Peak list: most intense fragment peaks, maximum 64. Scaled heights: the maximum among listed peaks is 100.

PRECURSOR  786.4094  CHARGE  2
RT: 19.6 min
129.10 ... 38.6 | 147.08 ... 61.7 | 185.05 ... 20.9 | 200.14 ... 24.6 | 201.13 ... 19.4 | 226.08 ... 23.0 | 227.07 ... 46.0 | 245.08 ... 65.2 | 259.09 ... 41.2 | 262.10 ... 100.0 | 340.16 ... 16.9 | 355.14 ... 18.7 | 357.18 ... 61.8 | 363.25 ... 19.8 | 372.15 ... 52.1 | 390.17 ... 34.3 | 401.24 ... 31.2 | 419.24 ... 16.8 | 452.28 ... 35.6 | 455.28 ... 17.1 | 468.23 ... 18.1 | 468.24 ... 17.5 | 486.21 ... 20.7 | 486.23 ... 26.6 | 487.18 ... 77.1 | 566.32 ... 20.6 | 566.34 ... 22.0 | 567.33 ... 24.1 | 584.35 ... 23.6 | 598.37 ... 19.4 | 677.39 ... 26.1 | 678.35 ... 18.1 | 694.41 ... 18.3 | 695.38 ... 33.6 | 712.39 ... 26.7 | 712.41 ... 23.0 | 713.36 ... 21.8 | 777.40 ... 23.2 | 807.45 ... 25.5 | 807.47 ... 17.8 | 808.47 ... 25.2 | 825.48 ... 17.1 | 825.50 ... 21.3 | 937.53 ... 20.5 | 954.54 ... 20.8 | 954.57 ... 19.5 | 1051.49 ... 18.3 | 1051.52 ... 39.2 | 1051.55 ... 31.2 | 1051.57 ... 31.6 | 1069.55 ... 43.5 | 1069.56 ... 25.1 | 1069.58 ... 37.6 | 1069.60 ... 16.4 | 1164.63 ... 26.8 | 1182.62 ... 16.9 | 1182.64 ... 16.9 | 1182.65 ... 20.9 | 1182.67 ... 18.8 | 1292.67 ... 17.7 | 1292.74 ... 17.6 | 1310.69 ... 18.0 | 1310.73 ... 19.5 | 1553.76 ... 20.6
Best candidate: QVKIDQIEDLQDQ
Certainty: very strong
Molecular formula: C66H110N18O26 | Monoisotopic mass: 1570.7839 Da | Error: +13.0 ppm | Bond coverage: 8 of 12 | From protein: Charged multivesicular body protein 5 (CHMP5, Q9NZZ3) | Protein positions: 122-134 | Residues the ladder does not order: Q1-D5
Fragment ions: 262.10 y2, 245.08 y2-NH3, 357.18 internal IDQ, 147.08 y1, 372.15 y3-H2O, 1069.55 b9, 452.28 b4-NH3, 390.17 y3, 695.38 b6-NH3, 1051.55 b9-H2O, 1164.63 b10-H2O, 712.39 b6, 808.47 b7-NH3, 200.14 a2, 567.33 b5-NH3, 584.35 b5, 777.40 precursor-H2O(2+), 566.34 b5-H2O, 713.36 b12(2+), 954.54 b8, 486.21 y4-NH3, 1310.69 b11, 807.47 b7-H2O, 1292.67 b11-H2O, 825.48 b7, 1182.64 b10

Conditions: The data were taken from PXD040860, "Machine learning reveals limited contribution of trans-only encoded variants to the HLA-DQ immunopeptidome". The sample was prepared from Homo sapiens. Recorded for this sample: run type: fraction series; strain: IHW09063; material: HLA-homozygous B lymphoblastoid cells; medium: RPMI with 15% fetal bovine serum and sodium pyruvate; extract: HLA-DQ-bound peptides (SPVL3 antibody affinity eluate); fraction: RP-HPLC fraction 20. No protease was added before measurement. Recorded on TripleTOF 5600.